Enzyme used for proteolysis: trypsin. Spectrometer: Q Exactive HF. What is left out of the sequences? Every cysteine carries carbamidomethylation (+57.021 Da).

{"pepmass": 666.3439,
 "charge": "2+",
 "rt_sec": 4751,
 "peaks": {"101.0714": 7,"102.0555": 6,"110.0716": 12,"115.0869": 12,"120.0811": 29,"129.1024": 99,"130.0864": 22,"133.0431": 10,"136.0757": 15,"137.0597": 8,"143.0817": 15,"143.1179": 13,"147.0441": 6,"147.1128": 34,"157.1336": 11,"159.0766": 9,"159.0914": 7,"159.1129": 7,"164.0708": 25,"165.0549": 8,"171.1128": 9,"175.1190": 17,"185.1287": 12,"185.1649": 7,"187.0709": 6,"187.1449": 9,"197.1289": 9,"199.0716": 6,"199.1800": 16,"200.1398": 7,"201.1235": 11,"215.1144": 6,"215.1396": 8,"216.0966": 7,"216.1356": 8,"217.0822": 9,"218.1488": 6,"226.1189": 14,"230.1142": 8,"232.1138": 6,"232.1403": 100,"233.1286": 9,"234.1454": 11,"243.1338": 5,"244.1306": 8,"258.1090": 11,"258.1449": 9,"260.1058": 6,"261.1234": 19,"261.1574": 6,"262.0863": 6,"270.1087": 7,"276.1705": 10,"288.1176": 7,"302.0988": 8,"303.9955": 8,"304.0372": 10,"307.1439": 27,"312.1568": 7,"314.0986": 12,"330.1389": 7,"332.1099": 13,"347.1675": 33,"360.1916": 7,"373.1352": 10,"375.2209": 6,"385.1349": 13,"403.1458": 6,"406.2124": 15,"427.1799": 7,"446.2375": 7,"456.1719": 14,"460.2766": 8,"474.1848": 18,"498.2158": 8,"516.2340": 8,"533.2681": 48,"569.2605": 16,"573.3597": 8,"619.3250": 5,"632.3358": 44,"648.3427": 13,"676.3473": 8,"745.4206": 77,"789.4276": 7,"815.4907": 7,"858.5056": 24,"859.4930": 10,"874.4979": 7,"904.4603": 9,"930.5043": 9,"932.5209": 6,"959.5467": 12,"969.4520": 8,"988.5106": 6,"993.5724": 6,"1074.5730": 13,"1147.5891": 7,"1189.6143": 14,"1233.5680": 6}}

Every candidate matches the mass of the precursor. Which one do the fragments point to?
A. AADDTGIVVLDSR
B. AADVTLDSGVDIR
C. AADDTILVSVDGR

The answer is C. Looking at matched b and y ions, we get 9 for A, 5 for B and 15 for C.

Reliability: 0.99
Peak assignments: 232.1403 is y2 | 745.4206 is y7 | 533.2681 is y5 | 632.3358 is y6 | 347.1675 is y3 | 858.5056 is y8 | 474.1848 is b5 | 175.1190 is y1 | 569.2605 is b6-H2O | 143.0817 is b2 | 456.1719 is b5-H2O | 1189.6143 is y11 | 1074.5730 is y10 | 332.1099 is int(DDT) | 115.0869 is a2 | 314.0986 is int(DDT-H2O) | 959.5467 is y9 | 258.1090 is b3 | 373.1352 is b4 | 230.1142 is a3 | 302.0988 is int(ADD) | 446.2375 is y4 | 330.1389 is y3-NH3 | 403.1458 is int(ADDT) | 215.1144 is y2-NH3